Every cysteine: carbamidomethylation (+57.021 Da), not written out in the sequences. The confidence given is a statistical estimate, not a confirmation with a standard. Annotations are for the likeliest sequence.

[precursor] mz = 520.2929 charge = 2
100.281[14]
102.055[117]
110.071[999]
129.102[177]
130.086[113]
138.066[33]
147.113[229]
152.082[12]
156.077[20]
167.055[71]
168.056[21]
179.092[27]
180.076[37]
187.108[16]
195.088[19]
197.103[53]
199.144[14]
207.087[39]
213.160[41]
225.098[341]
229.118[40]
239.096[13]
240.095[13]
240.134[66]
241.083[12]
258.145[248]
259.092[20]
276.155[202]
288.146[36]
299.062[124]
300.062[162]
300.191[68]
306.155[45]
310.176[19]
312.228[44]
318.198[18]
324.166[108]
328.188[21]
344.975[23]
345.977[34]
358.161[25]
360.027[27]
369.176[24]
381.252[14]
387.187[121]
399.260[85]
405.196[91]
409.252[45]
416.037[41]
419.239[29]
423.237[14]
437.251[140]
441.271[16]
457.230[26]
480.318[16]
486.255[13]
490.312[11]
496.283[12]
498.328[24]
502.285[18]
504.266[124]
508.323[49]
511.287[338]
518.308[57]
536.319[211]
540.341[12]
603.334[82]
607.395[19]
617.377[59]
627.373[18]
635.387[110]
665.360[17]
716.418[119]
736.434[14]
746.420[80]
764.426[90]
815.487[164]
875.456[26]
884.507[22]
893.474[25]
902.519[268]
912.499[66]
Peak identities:
imm E	102.06
imm H	110.07
y1-H2O	129.10
y1-NH3	130.09
y1	147.11
SV internal	187.11
a2	197.10
VV internal	199.14
b2-H2O	207.09
VI internal	213.16
b2	225.10
VE internal	229.12
EE-H2O internal	241.08
y2-H2O	258.15
EE internal	259.09
y2	276.16
SVI internal	300.19
b3-H2O	306.16
VVE-H2O internal	310.18
VIV internal	312.23
b6(2+)	318.20
b3	324.17
VVE internal	328.19
VEE internal	358.16
y3-H2O	387.19
SVIV internal	399.26
y3	405.20
a4	409.25
b4-H2O	419.24
b4	437.25
IVVE internal	441.27
VVEE internal	457.23
y4-H2O	486.26
y4	504.27
a5	508.32
precursor-H2O(2+)	511.29
b5-H2O	518.31
b5	536.32
y5	603.33
a6	607.40
b6-H2O	617.38
b6	635.39
y6	716.42
a7	736.43
b7-H2O	746.42
b7	764.43
y7	815.49
b8-H2O	875.46
y8-H2O	884.51
b8	893.47
y8	902.52
Sequence: HSVIVVEEK
How sure: 99%
Other candidates: none in contention
PTMs: none
Calculated monoisotopic mass: 1038.5710 Da
Precursor mass error: +0.3 ppm
Cleavages seen: 8 of 8
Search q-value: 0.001
Protein's organism: Periplaneta americana
Observed mass: 1038.571 Da
Order not shown by the fragments: none

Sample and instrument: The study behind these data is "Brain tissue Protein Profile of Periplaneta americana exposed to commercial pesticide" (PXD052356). The sample was sourced from Periplaneta americana. The sample: material: brain tissue; treatment: commercial pesticide (Laxman Rekha). Digest: trypsin. Run on Q Exactive, fragmented with HCD.